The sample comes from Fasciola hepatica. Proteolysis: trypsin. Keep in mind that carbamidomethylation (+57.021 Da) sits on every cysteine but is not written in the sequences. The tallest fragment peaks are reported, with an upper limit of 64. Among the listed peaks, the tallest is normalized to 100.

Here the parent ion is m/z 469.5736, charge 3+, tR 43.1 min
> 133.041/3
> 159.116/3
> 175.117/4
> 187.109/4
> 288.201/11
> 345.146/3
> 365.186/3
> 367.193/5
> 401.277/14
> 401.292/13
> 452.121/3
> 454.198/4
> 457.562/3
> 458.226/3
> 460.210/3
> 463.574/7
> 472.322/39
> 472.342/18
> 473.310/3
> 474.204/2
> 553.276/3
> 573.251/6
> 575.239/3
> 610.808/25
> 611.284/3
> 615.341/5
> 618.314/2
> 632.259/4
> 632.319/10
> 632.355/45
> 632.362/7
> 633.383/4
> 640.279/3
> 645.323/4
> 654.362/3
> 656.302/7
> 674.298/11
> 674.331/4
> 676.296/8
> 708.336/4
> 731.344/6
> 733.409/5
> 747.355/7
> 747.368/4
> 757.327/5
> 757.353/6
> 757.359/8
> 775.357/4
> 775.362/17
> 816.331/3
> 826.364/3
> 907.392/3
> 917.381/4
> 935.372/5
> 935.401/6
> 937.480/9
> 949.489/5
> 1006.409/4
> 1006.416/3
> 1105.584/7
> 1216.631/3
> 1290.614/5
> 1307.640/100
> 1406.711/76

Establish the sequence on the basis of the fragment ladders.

Taking the precursor at m/z 469.5736 with its charge of 3+, we get a neutral mass of 1405.699 Da.

The y ions, taken from the C-terminus, build up from water plus a proton (19.018):
y1 175.117: +156.099 = R
y2 288.201: +113.084 = L/I
y3 401.292: +113.091 = L/I
y4 472.322: +71.030 = A
y5 632.355: +160.033 = C(+57.02)
y6 733.409: +101.054 = T
y8 949.489: +216.080 = a gap that may be D + T, or E + S (this step gives no order)
y9 1105.584: +156.095 = R
y11 1307.640: +202.056 = a gap that may be D + S (this step gives no order)
From the last y ion to the whole peptide (MH+): 99.07 = V

For the b series, read from the N-terminus and start from a proton (1.007):
b2 187.109: +186.102 = a gap that may be S + V (this step gives no order)
b? 674.298: +487.189 = an unresolved gap
b? 775.357: +101.059 = T
b? 935.401: +160.044 = C(+57.02)

Given the precursor mass, the b ion at 187.109 and the y ion at 1307.640 break bonds that are 87.04 apart: S
Given the precursor mass, the b ion at 187.109 and the y ion at 1105.584 break bonds that are 115.02 apart: D

Result: VSDR[gap 216.080]TCALLR, incomplete where a mass is shown. Each L may be isoleucine.

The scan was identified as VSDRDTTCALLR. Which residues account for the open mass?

Gap 216.080 -> DT (216.075)
The peptide's calculated mass is 1405.698 Da.

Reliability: 99%
Interpreted peaks: a2 = 159.116 | y1 = 175.117 | b2 = 187.109 | y2 = 288.201 | y3 = 401.292 | parent-H2O³⁺ = 463.574 | y4 = 472.322 | y10²⁺ = 610.808 | y5-NH3 = 615.341 | y5 = 632.355 | y11-H2O²⁺ = 645.323 | b6-H2O = 656.302 | b6 = 674.298 | y6 = 733.409 | a7 = 747.368 | b7-H2O = 757.353 | b7 = 775.357 | a8 = 907.392 | b8-H2O = 917.381 | b8 = 935.401 | y8 = 949.489 | b9 = 1006.416 | y9 = 1105.584 | y11-NH3 = 1290.614 | y11 = 1307.640 | parent = 1406.711